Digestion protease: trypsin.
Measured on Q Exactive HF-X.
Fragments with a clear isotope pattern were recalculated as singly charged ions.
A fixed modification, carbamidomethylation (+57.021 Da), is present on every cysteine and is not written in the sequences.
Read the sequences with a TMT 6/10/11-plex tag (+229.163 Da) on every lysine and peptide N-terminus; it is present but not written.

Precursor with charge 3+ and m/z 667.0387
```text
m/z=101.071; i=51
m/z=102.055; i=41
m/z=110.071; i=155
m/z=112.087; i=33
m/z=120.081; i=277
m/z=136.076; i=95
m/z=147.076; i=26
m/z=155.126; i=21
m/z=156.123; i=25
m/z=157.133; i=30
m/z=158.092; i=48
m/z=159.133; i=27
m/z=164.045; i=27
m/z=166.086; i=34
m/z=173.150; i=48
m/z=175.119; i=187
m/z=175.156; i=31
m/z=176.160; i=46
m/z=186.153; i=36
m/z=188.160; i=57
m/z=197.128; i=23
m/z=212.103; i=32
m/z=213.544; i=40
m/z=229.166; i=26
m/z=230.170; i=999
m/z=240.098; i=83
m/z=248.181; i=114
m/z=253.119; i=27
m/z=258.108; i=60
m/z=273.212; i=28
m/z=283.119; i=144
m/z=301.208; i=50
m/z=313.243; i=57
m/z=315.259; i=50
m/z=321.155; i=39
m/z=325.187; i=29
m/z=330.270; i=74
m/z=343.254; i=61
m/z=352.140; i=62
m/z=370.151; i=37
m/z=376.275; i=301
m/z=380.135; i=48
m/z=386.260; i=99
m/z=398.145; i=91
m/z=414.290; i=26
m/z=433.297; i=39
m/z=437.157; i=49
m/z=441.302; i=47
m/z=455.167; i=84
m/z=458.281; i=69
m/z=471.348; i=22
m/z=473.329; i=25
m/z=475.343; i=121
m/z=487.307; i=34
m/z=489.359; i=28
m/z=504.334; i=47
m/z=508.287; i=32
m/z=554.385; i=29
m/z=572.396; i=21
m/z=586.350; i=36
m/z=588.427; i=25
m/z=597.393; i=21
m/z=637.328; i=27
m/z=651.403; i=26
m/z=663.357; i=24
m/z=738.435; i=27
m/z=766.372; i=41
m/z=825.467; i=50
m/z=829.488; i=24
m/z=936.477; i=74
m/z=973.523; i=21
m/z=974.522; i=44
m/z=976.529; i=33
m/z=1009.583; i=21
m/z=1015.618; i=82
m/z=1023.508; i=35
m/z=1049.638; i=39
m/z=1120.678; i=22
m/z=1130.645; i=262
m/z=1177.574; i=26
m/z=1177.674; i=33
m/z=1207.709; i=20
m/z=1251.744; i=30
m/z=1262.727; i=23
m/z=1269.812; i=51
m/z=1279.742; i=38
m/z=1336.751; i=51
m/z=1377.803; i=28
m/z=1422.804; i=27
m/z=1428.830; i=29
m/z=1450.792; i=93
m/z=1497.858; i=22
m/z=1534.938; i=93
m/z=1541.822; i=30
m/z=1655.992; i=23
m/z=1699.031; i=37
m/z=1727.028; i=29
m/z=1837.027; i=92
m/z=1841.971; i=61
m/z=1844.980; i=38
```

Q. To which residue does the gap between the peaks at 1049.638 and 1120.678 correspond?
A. The residue matching the gap of 71.040 is alanine (A), residue mass 71.037.

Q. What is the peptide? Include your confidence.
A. LDKYAASENIFNR - 99%

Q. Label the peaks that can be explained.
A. 102.055 -> imm(E), 112.087 -> imm(R-NH3), 120.081 -> imm(F), 136.076 -> imm(Y), 158.092 -> y1-NH3, 175.119 -> y1, 230.170 -> tag ion, 315.259 -> a1, 343.254 -> b1, 458.281 -> b2, 663.357 -> y5, 1049.638 -> b5, 1120.678 -> b6, 1207.709 -> b7, 1336.751 -> b8, 1422.804 -> a9, 1450.792 -> b9, 1541.822 -> y11